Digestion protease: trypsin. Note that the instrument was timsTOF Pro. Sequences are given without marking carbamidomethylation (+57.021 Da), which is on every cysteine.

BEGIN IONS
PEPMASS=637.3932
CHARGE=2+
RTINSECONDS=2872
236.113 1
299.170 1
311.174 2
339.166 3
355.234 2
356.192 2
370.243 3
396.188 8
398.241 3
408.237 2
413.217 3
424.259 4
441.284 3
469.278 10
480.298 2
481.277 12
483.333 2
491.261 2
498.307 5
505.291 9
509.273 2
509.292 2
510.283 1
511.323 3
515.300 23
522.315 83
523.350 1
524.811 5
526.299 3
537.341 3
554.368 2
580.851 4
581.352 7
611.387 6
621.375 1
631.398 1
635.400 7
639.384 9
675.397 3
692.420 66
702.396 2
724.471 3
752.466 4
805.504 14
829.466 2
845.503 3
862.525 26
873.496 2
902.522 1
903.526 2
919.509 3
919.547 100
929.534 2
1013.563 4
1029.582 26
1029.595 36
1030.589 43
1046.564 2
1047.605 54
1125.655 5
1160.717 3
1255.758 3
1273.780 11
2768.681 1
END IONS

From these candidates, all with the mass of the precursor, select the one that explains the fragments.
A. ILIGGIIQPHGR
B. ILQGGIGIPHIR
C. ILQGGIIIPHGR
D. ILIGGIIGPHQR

Pick B, ILQGGIGIPHIR.

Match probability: 99%
Annotated peaks: 299.170 -> int(LQG), 355.234 -> b3, 356.192 -> int(LQGG), 408.237 -> y3-NH3, 441.284 -> a5, 469.278 -> b5, 505.291 -> y4-NH3, 522.315 -> y4, 580.851 -> y11^2, 611.387 -> a7, 621.375 -> b7-H2O, 635.400 -> y5, 639.384 -> b7, 675.397 -> y6-NH3, 692.420 -> y6, 724.471 -> a8, 752.466 -> b8, 805.504 -> y7, 845.503 -> y8-NH3, 862.525 -> y8, 902.522 -> y9-NH3, 919.547 -> y9, 1030.589 -> y10-NH3, 1047.605 -> y10, 1273.780 -> precursor